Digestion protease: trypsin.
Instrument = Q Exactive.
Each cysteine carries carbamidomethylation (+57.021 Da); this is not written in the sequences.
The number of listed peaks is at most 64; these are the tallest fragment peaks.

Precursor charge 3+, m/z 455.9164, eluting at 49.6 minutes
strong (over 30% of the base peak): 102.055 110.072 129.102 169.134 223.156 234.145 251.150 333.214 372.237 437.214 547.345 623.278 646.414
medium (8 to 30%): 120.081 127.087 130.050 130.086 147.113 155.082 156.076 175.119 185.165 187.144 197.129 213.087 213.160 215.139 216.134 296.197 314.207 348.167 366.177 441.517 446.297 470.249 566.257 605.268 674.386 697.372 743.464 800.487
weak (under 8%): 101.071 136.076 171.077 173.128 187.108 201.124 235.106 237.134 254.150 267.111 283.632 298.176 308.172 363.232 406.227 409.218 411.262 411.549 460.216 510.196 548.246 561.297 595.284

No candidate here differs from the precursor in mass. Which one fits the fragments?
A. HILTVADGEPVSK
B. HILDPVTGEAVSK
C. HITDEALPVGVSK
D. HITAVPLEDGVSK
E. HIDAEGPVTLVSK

Option E.

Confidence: firm
Assignments: 102.055 immonium E, 110.072 immonium H, 127.087 GP-CO internal, 129.102 y1-H2O, 130.086 y1-NH3, 147.113 y1, 155.082 GP internal, 169.134 PV-CO internal, 173.128 VT-CO internal, 185.165 LV-CO internal, 187.108 VS internal, 197.129 PV internal, 201.124 VT internal, 213.160 LV internal, 215.139 y4-NH3²⁺, 216.134 y2-H2O, 223.156 a2, 234.145 y2, 251.150 b2, 254.150 GPV internal, 283.632 b5²⁺, 296.197 VTL-H2O internal, 298.176 PVT internal, 314.207 VTL internal, 333.214 y3, 348.167 b3-H2O, 363.232 y7-H2O²⁺, 366.177 b3, 372.237 y7²⁺, 409.218 a4, 411.262 PVTL internal, 437.214 b4, 446.297 y4, 547.345 y5, 548.246 b5-H2O, 566.257 b5, 595.284 a6, 605.268 b6-H2O, 623.278 b6, 646.414 y6, 743.464 y7, 800.487 y8